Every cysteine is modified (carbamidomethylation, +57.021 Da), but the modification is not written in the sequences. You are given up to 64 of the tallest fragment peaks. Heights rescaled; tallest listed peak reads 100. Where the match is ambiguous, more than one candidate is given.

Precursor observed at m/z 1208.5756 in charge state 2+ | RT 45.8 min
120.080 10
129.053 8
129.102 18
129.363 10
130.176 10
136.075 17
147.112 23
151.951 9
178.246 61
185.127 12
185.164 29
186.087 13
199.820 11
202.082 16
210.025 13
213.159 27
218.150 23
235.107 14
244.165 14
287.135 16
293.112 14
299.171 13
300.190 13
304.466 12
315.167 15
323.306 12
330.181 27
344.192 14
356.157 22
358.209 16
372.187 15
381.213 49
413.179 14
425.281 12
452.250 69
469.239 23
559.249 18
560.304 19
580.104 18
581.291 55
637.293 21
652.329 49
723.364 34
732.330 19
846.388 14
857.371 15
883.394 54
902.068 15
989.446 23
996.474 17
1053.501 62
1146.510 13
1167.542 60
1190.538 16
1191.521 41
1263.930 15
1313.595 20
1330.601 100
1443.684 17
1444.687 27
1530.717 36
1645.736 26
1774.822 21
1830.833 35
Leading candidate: IVSGGATGQDSIYNGLCAAEAYAK
Match probability: 0.99
Mods: only the fixed ones | Precursor mass error: -0.4 ppm | Matched intensity: 59% | Backbone bonds with an ion: 18 of 23 | Precursor neutral mass: 2415.137 Da
Peak annotations:
  1330.60 y12
  452.25 y4
  1053.50 y10
  1167.54 y11
  581.29 y5
  883.39 y8
  381.21 y3
  652.33 y6
  1530.72 y14
  1830.83 y17
  723.36 y7
  185.16 a2
  213.16 b2
  1444.69 y13 M+1
  1645.74 y15
  218.15 y2
  147.11 y1
  1313.60 y12-NH3
  129.10 y1-H2O
  136.08 imm(Y)
  996.47 y9
  1443.68 y13
  287.14 TGQ internal
  202.08 SGG internal
  235.11 AY internal
  186.09 GQ internal
  300.19 b3

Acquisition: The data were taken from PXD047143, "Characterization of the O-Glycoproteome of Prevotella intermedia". Sampled organism(s): Prevotella intermedia ATCC 25611 = DSM 20706. Proteolytic enzyme: trypsin. Spectra were acquired on Orbitrap Fusion Lumos.